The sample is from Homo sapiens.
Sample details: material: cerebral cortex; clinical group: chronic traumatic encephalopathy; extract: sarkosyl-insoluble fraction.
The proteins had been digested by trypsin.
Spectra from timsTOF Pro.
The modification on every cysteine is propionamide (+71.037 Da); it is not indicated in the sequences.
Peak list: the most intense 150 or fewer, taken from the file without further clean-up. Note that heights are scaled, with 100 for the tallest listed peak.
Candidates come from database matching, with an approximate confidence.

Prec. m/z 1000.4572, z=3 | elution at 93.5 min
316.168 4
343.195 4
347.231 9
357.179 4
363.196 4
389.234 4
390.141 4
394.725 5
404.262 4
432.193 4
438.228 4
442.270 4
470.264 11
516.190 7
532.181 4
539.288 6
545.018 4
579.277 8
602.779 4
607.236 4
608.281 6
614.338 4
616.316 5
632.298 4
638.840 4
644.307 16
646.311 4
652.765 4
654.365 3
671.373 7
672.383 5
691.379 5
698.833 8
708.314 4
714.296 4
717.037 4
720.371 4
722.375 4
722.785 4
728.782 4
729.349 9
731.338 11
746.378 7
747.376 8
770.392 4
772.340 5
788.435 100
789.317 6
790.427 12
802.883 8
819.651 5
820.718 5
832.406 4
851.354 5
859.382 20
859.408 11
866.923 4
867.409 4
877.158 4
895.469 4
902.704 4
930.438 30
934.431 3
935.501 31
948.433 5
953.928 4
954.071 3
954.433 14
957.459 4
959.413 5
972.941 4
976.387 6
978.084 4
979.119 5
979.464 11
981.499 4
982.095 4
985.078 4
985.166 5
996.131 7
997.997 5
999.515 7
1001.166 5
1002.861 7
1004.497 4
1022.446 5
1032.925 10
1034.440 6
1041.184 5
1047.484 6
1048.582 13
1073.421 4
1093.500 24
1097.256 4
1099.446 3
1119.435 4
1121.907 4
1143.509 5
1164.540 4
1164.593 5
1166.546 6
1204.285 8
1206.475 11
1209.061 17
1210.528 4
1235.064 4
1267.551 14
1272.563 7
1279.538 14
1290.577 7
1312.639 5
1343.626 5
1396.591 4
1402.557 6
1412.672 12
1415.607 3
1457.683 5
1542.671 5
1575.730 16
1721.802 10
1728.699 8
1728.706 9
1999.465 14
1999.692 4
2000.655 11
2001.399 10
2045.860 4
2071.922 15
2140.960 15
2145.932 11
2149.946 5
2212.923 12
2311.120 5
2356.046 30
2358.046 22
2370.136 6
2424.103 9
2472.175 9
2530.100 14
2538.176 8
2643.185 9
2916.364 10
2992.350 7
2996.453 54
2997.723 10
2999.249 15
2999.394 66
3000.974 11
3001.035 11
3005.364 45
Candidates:
1) VEQLCSGAAYCQFM[+15.9949]DM[+15.9949]LFPGCISLK	0.99
PTMs: oxidation on M14 and oxidation on M16; Molecular formula: C130H203N31O40S5; Calculated mass: 2998.3407 Da; Intensity explained: 30%; Cleavages seen: 15 of 24; From protein: Microtubule-associated protein RP/EB family member 2 (MAPRE2, Q15555); Location: 78-102; Taxon: Homo sapiens; Precursor neutral mass: 2998.350 Da; Order not fixed by the main ion series: V1-Q3, G7-A8, M14-M16, G20-I22, S23-K25
Identified fragments: y_3+ 347.231; b_3+ 357.179; y_7++ 394.725; int LCSG 432.193; a_4+ 442.270; b_4+ 470.264; a_5+ 616.316; b_5+ 644.307; y_6+ 691.379; y_12++ 729.349; b_6+ 731.338; y_7+ 788.435; y_13++ 802.883; b_8+ 859.408; y_14++ 866.923; b_9+ 930.438; y_8+ 935.501; y_15++ 953.928; parent-CH4SO+++ 979.119; y_9+ 1048.582; b_10+ 1093.500; b_11+ 1267.551; y_12+ 1457.683; b_13+ 1542.671; y_17+ 2140.960; y_20+ 2356.046; y_21+ 2530.100; y_22+ 2643.185